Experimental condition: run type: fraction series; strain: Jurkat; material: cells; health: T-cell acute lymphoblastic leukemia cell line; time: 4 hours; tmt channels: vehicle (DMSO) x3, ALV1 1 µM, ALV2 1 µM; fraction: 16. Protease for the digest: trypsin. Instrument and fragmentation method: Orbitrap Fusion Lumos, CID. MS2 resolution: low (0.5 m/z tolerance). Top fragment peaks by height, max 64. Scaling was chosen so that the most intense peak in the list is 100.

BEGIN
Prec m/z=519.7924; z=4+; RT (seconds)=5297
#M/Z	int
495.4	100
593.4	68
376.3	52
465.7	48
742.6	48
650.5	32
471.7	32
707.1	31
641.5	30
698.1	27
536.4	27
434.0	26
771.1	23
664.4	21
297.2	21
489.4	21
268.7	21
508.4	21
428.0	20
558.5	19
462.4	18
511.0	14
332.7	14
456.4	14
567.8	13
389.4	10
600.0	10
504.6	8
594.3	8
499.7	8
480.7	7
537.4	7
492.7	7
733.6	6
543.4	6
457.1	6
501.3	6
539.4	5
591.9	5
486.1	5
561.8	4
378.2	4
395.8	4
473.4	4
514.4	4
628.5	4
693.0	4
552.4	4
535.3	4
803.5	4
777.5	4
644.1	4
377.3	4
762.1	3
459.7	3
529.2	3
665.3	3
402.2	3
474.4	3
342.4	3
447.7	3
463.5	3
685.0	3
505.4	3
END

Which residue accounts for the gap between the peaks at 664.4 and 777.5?
Here the gap is 113.1, a match for leucine or isoleucine (L/I) with its residue mass of 113.1.

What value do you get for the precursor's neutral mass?
Computed: 2075.140 Da. Method: (m/z − 1.00728) × 4.

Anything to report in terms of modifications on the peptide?
Yes, it bears a TMT 6/10/11-plex tag on the N-terminus, carbamidomethylation on C13 and a TMT 6/10/11-plex tag on K14.

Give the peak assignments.
b11 3+ 495.4
y3 593.4
y1 376.3
b11 2+ 742.6
b9 2+ 650.5
b10 3+ 471.7
b10 2+ 707.1
b9-H2O 2+ 641.5
b10-H2O 2+ 698.1
y2 536.4
b12 2+ 771.1
y4 664.4
y3 2+ 297.2
y2 2+ 268.7
y4 2+ 332.7
b13 3+ 567.8
y5 2+ 389.4
b8 2+ 600.0
y3 isotope 594.3
y2 isotope 537.4
y5 777.5
y10 2+ 644.1
y1 isotope 377.3
y4 isotope 665.3

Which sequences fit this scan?
(+229.16)-YFLHTGHLTIAGC(+57.02)K(+229.16)
Probability: 99%

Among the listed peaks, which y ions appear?
y1, y2, y3, y4, y5 and y10.

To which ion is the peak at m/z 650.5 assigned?
The identity of the m/z 650.5 peak is b9 2+: the first 9 residues (YFLHTGHLT), charge 2+.

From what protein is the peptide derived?
Cysteine--tRNA ligase, cytoplasmic (CARS1, P49589), residues 393 to 406.

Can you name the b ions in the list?
b8, b9, b10, b11, b12 and b13.